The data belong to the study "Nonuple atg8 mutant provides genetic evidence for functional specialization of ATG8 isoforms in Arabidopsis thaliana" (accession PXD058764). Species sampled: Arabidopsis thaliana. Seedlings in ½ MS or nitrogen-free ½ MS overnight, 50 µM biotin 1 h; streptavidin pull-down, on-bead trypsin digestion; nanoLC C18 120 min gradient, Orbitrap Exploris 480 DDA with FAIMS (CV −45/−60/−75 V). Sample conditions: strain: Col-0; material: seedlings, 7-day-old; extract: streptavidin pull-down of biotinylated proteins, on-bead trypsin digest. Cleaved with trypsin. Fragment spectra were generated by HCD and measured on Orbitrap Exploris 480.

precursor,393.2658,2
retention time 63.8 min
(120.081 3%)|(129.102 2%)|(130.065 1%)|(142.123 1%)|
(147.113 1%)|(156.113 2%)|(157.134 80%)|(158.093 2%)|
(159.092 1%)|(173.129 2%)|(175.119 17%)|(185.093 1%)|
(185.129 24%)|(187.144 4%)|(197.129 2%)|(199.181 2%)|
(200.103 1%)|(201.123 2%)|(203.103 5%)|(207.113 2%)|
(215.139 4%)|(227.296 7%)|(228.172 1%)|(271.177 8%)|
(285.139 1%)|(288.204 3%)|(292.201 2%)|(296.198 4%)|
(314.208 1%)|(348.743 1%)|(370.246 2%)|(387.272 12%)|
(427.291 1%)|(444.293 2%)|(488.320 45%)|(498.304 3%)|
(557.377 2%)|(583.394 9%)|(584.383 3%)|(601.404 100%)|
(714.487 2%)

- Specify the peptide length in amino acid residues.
  7 residues.

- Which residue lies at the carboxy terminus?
  Arginine (R).

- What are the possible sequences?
  AILTVLR
Estimated confidence: 99%

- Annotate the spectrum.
  157.13: a2
158.09: y1-NH3
173.13: TV-CO internal
175.12: y1
185.13: b2
187.14: LT-CO internal
197.13: LT-H2O internal
201.12: TV internal
215.14: LT internal
271.18: y2-NH3
288.20: y2
292.20: y5-H2O^2
296.20: LTV-H2O internal
314.21: LTV internal
348.74: y6-H2O^2
370.25: y3-NH3
387.27: y3
427.29: ILTV internal
488.32: y4
583.39: y5-H2O
584.38: y5-NH3
601.40: y5
714.49: y6

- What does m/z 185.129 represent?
  The ion observed at m/z 185.129 is b2. It represents the first 2 residues (AI), charge 1+.

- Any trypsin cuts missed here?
  Missed cleavages: none.